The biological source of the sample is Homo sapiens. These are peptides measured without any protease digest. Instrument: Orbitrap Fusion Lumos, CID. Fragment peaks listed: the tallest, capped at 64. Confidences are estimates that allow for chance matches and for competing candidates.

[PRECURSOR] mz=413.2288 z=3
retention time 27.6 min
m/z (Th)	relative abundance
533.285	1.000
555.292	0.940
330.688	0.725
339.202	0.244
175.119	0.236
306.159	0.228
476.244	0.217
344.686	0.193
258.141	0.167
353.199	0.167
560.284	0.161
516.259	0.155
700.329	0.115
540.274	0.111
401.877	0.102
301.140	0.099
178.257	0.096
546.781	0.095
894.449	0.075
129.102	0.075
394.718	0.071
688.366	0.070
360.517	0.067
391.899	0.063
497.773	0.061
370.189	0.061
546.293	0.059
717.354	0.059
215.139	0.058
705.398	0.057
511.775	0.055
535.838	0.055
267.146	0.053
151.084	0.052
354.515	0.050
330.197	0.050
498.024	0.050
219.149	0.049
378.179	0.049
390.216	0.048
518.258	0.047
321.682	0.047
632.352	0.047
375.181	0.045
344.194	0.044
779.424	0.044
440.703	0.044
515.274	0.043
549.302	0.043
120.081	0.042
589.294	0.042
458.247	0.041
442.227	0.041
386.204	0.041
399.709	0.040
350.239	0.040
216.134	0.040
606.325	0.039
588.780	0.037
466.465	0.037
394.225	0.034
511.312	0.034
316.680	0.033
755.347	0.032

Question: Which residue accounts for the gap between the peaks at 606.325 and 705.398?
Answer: The two peaks differ by 99.073; this matches valine (V), residue mass 99.068.

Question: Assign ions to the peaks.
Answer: 533.285 (y4), 555.292 (y9²⁺), 175.119 (y1), 306.159 (y2), 344.686 (b6-NH3²⁺), 353.199 (b6²⁺), 516.259 (y4-NH3), 546.781 (y9-NH3²⁺), 894.449 (y7), 688.366 (b6-NH3), 705.398 (b6), 511.775 (y8²⁺), 267.146 (y4²⁺), 390.216 (y6²⁺), 632.352 (y5), 344.194 (b6-H2O²⁺), 779.424 (y6), 515.274 (y4-H2O), 120.081 (immonium F), 589.294 (b5-NH3), 458.247 (b8-NH3²⁺), 442.227 (b4-NH3), 216.134 (b2), 606.325 (b5), 316.680 (y5²⁺)

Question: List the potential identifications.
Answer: KSKDFVQVMR (confidence 99%)

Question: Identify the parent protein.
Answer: DNA-dependent protein kinase catalytic subunit (PRKDC, P78527), residues 2416 to 2425.

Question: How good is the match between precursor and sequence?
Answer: From the calculated m/z, 413.2289, an error of -0.2 ppm follows.

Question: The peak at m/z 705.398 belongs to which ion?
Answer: m/z 705.398: b6, the first 6 residues (KSKDFV), charge 1+.

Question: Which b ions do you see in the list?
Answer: b2, b5 and b6.